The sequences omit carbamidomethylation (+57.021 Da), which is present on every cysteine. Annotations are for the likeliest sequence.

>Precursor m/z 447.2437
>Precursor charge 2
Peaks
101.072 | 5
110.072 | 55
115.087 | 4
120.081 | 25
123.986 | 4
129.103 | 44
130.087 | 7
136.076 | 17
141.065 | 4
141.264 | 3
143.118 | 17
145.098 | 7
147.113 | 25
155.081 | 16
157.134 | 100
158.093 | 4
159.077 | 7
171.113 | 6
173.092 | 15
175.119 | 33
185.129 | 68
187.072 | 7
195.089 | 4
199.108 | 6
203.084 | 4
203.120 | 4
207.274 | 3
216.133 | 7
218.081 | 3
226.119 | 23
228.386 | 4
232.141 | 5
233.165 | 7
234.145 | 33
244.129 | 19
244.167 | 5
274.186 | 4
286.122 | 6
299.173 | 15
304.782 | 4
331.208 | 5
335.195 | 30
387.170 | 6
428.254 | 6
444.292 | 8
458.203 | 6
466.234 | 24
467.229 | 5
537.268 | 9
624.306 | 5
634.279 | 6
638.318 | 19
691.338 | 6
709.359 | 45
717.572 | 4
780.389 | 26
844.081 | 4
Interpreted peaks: 147.11 is y1 +K; 234.15 is y2 +S; 335.20 is y3 +T; 466.23 is y4 +M; 537.27 is y5 +A; 638.32 is y6 +T; 709.36 is y7 +A; 780.39 is y8 +A; 185.13 is b2 +LA; 428.25 is b5 +ATA; 129.10 is y1-H2O; 130.09 is y1-NH3; 216.13 is y2-H2O; 691.34 is y7-H2O; 157.13 is a2; 145.10 is internal AT-CO; 155.08 is internal AT-H2O; 173.09 is internal AT; 203.08 is internal AM; 226.12 is internal AAT-H2O; 244.13 is internal AAT
Top candidate: LAATAMTSK
Conf.: confident
Competing matches: none
Modified residues: none
Calculated monoisotopic mass: 892.4688 Da
Precursor error: +4.5 ppm
Explained intensity: 63%
Cleavages seen: 8 of 8
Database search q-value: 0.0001
Protein: T-complex protein 1 subunit eta (NCU09700, Q7S2S6)
Location: 159-167
Taxon: Neurospora crassa
Precursor neutral mass: 892.473 Da
Order not shown by the fragments: none

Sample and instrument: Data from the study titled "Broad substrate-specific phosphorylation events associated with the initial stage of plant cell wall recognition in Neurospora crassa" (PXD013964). The sample originates from Neurospora crassa. Conditions of this sample: strain: FGSC 2489; genotype: wild type; medium: Vogel's salts, pre-grown on 2% sucrose; treatment: D-xylose; dose: 2 mM; time: 2 minute. The proteins underwent trypsin digestion. What were the spectra measured on? Q Exactive.